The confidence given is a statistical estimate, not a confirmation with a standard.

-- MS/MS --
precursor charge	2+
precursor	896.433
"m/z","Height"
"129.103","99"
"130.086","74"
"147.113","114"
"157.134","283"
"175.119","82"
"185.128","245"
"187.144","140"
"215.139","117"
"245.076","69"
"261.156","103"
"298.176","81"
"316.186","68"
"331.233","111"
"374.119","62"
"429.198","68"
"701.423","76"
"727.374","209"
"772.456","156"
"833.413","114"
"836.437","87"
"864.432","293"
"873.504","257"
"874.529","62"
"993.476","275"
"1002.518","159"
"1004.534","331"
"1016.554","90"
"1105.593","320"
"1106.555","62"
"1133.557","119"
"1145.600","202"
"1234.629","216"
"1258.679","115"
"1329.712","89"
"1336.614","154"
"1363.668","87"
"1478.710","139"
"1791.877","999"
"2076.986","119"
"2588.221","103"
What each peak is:
m/z 147.113: y1 +K
m/z 331.233: y3 +AI
m/z 701.423: y6 +EQL
m/z 772.456: y7 +A
m/z 873.504: y8 +T
m/z 1004.534: y9 +M
m/z 1105.593: y10 +T
m/z 1234.629: y11 +E
m/z 1363.668: y12 +E
m/z 1478.710: y13 +D
m/z 185.128: b2 +AL
m/z 429.198: b4 +ED
m/z 129.103: y1-H2O
m/z 130.086: y1-NH3
m/z 157.134: a2
m/z 1791.877: precursor
m/z 374.119: internal EDE
Suggested sequence: ALEDEETMTAEQLAIK - 0.99
Elemental formula: C75H126N18O30S | Calculated mass: 1790.8608 Da | From protein: 26S proteasome non-ATPase regulatory subunit 14 (NEMVEDRAFT_v1g239961, A7RQF7) | Location: 259-274 | Taxon: Nematostella vectensis

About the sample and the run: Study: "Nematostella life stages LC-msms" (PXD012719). Biological source: Nematostella vectensis. Proteolytic enzyme: trypsin. The instrument used was Q Exactive. Charge deconvolution was applied to those fragments whose charge was readable.